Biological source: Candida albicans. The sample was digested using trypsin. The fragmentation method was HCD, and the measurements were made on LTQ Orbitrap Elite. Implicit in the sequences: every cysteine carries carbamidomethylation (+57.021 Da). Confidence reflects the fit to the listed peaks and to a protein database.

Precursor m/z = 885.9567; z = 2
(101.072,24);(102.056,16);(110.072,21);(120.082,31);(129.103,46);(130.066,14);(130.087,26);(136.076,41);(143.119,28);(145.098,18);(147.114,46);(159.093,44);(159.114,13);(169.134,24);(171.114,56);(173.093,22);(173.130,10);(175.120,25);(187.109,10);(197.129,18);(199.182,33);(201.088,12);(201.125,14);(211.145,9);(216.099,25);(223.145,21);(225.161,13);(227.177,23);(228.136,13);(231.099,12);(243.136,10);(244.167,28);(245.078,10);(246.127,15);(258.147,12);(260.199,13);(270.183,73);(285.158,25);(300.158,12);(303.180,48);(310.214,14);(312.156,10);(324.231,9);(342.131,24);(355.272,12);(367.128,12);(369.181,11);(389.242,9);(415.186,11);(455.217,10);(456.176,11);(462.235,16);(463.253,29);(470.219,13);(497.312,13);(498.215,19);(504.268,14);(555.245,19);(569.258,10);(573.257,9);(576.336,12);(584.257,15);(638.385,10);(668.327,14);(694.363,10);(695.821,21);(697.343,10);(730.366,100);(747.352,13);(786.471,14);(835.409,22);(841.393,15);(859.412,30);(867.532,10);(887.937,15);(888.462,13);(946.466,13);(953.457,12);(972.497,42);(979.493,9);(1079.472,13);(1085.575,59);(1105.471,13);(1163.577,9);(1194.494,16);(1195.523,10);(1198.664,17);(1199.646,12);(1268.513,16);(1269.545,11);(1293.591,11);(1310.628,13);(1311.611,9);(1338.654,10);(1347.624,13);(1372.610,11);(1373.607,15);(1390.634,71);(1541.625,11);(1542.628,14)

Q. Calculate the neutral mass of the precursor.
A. M = (m/z − 1.00728) × 2 = 1769.899 Da.

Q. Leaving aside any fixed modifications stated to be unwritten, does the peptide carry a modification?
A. No modification to report.

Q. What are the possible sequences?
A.
- VAEDGTILLEPEDIEK, confident, 99%

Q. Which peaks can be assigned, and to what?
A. 147.114: y1, 389.242: y3, 504.268: y4, 730.366: y6, 859.412: y7, 972.497: y8, 1085.575: y9, 1198.664: y10, 171.114: b2, 300.158: b3, 415.186: b4, 573.257: b6, 129.103: y1-H2O, 130.087: y1-NH3, 258.147: y2-H2O, 841.393: y7-H2O, 555.245: b6-H2O, 668.327: b7-H2O, 143.119: a2, 342.131: int. PED, 455.217: int. PEDI, 584.257: int. PEDIE, 102.056: immonium E

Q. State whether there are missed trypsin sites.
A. Missed sites: 0.

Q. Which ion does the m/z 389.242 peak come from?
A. The peak at m/z 389.242 comes from y3, that is, the last 3 residues (IEK), charge 1+.